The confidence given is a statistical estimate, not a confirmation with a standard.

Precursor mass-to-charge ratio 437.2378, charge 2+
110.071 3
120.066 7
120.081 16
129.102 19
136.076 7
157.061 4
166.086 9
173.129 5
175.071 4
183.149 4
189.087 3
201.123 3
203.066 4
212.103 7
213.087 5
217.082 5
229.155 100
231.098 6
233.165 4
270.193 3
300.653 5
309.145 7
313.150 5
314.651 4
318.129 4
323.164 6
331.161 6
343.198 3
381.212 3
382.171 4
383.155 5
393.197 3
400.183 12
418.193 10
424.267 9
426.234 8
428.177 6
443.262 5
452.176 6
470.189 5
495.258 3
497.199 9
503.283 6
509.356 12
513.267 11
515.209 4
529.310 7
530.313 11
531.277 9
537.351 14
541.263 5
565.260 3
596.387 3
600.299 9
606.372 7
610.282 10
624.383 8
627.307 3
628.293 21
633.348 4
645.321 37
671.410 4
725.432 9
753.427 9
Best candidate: SDKSINPL
Chance of being right: 99%
Alternatives: none
Modifications: none
Chemical formula: C37H64N10O14
Calculated mass: 872.4603 Da
Mass error: +0.8 ppm
Matched intensity: 48%
Bond coverage: 5 of 7
Source protein: Large ribosomal subunit protein uL3 (RPL3, P39023)
Organism: Homo sapiens
Stretches of unproven order: S1-D2, P7-L8
Fragment matches: y(2) = 229.155, b(6) = 645.321, b(6)-NH3 = 628.293, b(4)-H2O = 400.183, b(5)-H2O = 513.267, b(4) = 418.193, b(5) = 531.277, int(NP) = 212.103, b(3) = 331.161, b(6)^2 = 323.164, a(5) = 503.283, int(SI-CO) = 173.129, b(3)-H2O = 313.150, int(KSIN) = 443.262, y(6) = 671.410, a(2) = 175.071, b(2) = 203.066, b(6)-NH3^2 = 314.651, y(3) = 343.198, b(6)-H2O = 627.307, int(SI) = 201.123

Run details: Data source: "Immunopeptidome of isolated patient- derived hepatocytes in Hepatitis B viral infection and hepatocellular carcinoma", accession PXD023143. Sample: Homo sapiens. The sample: extract: HLA-I bound peptides (immunoprecipitation). No protease was used to prepare these peptides. MS instrument: Orbitrap Fusion Lumos | fragmentation: HCD.